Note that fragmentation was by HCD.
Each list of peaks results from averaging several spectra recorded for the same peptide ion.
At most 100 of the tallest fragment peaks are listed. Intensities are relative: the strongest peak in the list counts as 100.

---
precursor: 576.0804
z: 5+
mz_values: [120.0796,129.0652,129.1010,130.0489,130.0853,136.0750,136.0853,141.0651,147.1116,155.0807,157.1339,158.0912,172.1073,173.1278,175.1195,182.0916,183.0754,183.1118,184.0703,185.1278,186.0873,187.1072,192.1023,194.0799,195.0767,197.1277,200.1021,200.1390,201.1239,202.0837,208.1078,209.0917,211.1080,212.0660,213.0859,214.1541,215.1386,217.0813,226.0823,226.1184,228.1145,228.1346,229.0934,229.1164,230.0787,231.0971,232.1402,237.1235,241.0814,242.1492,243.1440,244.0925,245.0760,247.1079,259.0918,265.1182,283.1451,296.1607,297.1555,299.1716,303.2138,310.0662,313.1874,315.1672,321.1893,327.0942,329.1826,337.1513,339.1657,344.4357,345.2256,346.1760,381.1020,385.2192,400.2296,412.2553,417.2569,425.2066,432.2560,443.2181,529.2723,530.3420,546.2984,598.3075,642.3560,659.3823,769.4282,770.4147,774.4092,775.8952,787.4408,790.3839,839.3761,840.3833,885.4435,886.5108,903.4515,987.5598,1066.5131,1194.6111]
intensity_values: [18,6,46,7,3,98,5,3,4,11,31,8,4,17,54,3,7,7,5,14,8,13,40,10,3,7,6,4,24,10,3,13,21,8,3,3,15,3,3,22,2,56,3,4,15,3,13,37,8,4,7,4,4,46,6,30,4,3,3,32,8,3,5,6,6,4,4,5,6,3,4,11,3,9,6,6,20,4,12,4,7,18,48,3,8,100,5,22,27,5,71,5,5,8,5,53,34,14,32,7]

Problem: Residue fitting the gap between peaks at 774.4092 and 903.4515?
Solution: gap=129.0423; residue=glutamate (E); residue mass=129.0426

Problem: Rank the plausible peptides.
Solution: EVRSM(ox)QDVVEDYKSKYEDEINKR
ID confidence: 99%

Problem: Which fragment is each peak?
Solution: 175.1195: y1 +R | 303.2138: y2 +K | 417.2569: y3 +N | 530.3420: y4 +I | 659.3823: y5 +E | 774.4092: y6 +D | 903.4515: y7 +E | 1066.5131: y8 +Y | 1194.6111: y9 +K | 229.1164: b2 +EV | 385.2192: b3 +R | 158.0912: y1-17 | 400.2296: y3-17 | 642.3560: y5-17 | 321.1893: y5-18^2 | 885.4435: y7-18 | 211.1080: b2-18 | 228.1145: b4-17^2 | 201.1239: a2 | 443.2181: int(DVVE) | 136.0750: Y immonium

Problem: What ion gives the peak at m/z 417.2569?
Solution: At m/z 417.2569: y3, corresponding to the last 3 residues (NKR), charge 1+.

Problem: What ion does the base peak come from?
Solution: m/z 659.3823: y5, the last 5 residues (EINKR), charge 1+.

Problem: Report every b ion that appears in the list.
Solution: b2 and b3.

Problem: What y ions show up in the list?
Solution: y1, y2, y3, y4, y5, y6, y7, y8 and y9.